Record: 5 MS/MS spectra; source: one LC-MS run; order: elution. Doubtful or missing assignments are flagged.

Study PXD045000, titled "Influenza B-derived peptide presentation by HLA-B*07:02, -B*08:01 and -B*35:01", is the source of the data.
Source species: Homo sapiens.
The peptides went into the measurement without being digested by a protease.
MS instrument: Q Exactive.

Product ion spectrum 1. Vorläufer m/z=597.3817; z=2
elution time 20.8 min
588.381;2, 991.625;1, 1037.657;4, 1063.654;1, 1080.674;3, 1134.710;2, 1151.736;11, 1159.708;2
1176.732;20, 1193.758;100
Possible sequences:
#1 RPRSKLPRAL - low
Assignments: [(588.38, "precursor-H2O++"), (991.63, "b8"), (1037.66, "y9"), (1193.76, "precursor")]

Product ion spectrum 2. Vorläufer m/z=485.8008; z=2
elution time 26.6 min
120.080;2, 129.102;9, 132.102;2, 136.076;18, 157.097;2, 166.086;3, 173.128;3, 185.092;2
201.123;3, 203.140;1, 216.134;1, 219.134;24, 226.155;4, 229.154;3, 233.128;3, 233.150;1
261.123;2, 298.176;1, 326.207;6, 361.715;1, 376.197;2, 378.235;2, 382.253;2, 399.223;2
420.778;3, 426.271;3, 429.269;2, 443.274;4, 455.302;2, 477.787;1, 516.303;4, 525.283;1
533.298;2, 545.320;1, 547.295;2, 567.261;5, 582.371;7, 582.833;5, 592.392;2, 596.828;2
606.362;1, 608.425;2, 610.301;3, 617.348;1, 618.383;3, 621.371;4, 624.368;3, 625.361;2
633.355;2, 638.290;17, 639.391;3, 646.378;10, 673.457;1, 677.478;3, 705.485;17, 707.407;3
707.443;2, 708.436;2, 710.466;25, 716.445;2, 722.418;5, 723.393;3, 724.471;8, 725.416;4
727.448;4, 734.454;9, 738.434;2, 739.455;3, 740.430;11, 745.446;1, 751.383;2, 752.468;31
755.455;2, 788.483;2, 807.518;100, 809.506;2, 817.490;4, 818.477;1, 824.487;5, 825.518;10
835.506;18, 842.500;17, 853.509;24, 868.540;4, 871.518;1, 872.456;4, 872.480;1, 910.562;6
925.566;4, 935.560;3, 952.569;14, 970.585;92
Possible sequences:
#1 KPKTPSLTV - very high
Assignments: [(201.12, "y2-H2O"), (219.13, "y2"), (226.16, "b2"), (298.18, "internal PSL"), (399.22, "internal TPSL"), (455.30, "b4"), (516.30, "y5"), (617.35, "y6"), (621.37, "b6-H2O"), (624.37, "internal PKTPSL"), (639.39, "b6"), (724.47, "a7"), (727.45, "y7-H2O"), (734.45, "b7-H2O"), (745.45, "y7"), (752.47, "b7"), (824.49, "y8-H2O"), (825.52, "a8"), (835.51, "b8-H2O"), (842.50, "y8"), (853.51, "b8")]

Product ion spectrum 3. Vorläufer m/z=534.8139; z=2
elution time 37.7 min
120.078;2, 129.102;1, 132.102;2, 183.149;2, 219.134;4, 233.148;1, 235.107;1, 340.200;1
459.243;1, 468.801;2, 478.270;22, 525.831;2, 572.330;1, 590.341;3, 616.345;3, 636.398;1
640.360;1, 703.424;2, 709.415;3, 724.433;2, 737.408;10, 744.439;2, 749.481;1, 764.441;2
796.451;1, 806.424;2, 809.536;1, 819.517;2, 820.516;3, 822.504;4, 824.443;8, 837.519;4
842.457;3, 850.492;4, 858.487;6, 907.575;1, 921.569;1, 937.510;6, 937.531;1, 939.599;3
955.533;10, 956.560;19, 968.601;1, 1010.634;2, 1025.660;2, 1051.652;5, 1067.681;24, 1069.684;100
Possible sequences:
#1 IPNKHLFSL - very high
Assignments: [(120.08, "Imm-F"), (132.10, "y1"), (183.15, "a2"), (219.13, "y2"), (340.20, "internal PNK"), (478.27, "y8++"), (572.33, "b5-H2O"), (590.34, "b5"), (616.35, "y5"), (703.42, "b6"), (737.41, "internal PNKHLF"), (744.44, "y6"), (850.49, "b7"), (858.49, "y7"), (937.53, "b8"), (955.53, "y8")]

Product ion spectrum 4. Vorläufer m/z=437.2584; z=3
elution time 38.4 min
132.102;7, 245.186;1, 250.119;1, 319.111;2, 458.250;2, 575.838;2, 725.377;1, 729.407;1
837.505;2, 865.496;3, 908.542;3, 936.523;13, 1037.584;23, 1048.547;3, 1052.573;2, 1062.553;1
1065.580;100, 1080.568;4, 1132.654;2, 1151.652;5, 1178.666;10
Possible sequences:
#1 RPRPSTGLAEIL - high
Assignments: [(132.10, "y1"), (245.19, "y2"), (837.51, "a8"), (865.50, "b8"), (1037.58, "a10"), (1048.55, "b10-NH3"), (1065.58, "b10"), (1178.67, "b11")]

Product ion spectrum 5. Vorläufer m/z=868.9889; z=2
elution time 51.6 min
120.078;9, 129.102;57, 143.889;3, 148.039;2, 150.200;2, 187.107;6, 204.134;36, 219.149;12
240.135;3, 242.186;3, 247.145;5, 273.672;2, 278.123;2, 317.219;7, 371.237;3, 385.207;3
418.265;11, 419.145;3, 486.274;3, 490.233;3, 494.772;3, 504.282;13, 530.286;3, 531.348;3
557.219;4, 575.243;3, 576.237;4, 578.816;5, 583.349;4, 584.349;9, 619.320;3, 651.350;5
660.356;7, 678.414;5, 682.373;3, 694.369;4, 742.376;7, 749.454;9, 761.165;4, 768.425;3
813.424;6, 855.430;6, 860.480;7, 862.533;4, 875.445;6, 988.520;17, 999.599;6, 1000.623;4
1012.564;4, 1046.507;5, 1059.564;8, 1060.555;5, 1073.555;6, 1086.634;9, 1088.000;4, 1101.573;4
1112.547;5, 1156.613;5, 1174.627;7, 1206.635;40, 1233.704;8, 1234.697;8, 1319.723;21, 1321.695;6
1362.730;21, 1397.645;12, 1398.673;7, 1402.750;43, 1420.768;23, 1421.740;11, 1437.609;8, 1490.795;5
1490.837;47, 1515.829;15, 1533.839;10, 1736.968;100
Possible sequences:
#1 FVKEFSHIAFLTIKG - very high
Assignments: [(120.08, "Imm-F"), (187.11, "y2-NH3"), (204.13, "y2"), (219.15, "a2"), (242.19, "internal IK"), (247.15, "b2"), (317.22, "y3"), (418.27, "y4"), (486.27, "b4-H2O"), (494.77, "b8++"), (504.28, "b4"), (530.29, "b9++"), (531.35, "y5"), (651.35, "b5"), (660.36, "b11++"), (678.41, "y6"), (749.45, "y7"), (860.48, "precursor-NH3++"), (862.53, "y8"), (875.45, "b7"), (988.52, "b8"), (999.60, "y9"), (1059.56, "b9"), (1086.63, "y10"), (1206.64, "b10"), (1233.70, "y11"), (1234.70, "y11 isotope"), (1319.72, "b11"), (1362.73, "y12"), (1402.75, "b12-H2O"), (1420.77, "b12"), (1490.84, "y13"), (1515.83, "b13-H2O"), (1533.84, "b13"), (1736.97, "precursor")]